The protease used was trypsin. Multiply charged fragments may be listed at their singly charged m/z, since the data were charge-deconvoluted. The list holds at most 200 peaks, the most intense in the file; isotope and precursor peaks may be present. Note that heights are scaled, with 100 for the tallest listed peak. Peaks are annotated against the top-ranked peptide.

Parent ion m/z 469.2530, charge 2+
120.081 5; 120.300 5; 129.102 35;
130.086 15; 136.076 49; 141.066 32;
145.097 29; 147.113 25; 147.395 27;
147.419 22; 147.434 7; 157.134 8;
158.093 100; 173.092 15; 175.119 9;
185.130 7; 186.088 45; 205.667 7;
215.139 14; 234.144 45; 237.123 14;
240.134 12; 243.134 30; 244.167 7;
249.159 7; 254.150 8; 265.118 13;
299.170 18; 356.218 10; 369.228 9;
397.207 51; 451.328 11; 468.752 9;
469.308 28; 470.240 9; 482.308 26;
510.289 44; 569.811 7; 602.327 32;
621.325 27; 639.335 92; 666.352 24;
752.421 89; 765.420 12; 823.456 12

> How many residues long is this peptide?
Peptide length = 8 residues.

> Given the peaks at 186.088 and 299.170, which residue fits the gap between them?
A gap of 113.082 fits leucine or isoleucine (L/I), residue mass 113.084.

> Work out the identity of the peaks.
mz,ion
129.102,y1-H2O+
130.086,y1-NH3+
136.076,immonium Y
147.113,y1+
157.134,int. AI-CO
158.093,a2+
185.130,int. AI
186.088,b2+
215.139,int. IE-CO
234.144,y2+
243.134,int. IE
299.170,b3+
356.218,int. IEL
397.207,y3+
510.289,y4+
621.325,y5-H2O+
639.335,y5+
752.421,y6+
823.456,y7+

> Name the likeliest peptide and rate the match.
NAIELYSK
ID confidence: firm
Competing matches: -

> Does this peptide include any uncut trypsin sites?
There are none.

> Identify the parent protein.
protein-serine/threonine phosphatase (LOC113504717, A0A7E5WQA3, Trichoplusia ni), residues 37 to 44.